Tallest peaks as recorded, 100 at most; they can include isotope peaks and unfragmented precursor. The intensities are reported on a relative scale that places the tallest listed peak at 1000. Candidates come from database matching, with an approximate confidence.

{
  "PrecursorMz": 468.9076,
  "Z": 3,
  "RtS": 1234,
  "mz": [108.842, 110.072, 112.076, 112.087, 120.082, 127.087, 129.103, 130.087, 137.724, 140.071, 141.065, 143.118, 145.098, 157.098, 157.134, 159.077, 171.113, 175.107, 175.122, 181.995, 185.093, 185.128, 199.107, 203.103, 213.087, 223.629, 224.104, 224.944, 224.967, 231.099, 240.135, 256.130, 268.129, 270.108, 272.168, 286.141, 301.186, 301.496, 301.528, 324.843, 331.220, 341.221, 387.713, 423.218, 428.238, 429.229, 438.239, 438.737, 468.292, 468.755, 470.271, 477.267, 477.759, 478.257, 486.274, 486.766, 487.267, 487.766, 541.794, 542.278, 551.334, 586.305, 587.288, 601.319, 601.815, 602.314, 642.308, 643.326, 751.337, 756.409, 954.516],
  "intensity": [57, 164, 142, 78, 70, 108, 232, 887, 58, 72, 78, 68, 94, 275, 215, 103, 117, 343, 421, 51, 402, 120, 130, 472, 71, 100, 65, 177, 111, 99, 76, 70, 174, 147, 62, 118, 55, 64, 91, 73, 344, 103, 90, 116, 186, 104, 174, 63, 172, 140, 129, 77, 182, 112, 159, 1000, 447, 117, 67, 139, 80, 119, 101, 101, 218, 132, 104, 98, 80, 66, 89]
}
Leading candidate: TTTEPTGISAN(+0.98)RR
P(correct): 95%
PTMs: deamidation on N11
Calculated mass: 1403.7005 Da
Precursor mass error: +0.4 ppm
Backbone bonds with an ion: 7 of 12
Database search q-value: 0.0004
Precursor neutral mass: 1403.701 Da
Residues whose order the peaks leave open: T3-E4, G7-A10
Peaks accounted for:
Imm-R-NH3 112.09
int TG-H2O 141.07
int GI-CO 143.12
int TG 159.08
int GI 171.11
a2+ 175.11
y1+ 175.12
b2-H2O+ 185.09
int PT 199.11
b2+ 203.10
int TE-H2O 213.09
y3++ 223.63
int TE 231.10
int PTG 256.13
b3-H2O+ 286.14
y2+ 331.22
y7++ 387.71
y3-H2O+ 428.24
y3-NH3+ 429.23
y8++ 438.24
y8++ M+1 438.74
y9-H2O++ 477.76
y9-H2O++ M+1 478.26
y9++ 486.77
y9++ M+1 487.27
y9++ M+2 487.77
y10-H2O++ 542.28
y5-H2O+ 586.31
y5-NH3+ 587.29
y11++ 601.82
y11++ M+1 602.31
y12-H2O++ 643.33
y7-H2O+ 756.41
y9-H2O+ 954.52

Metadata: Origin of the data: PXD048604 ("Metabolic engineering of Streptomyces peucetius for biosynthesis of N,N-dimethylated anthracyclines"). Sample species: Streptomyces peucetius subsp. caesius. The peptides result from digestion with trypsin. Data were collected with HCD fragmentation on Q Exactive HF.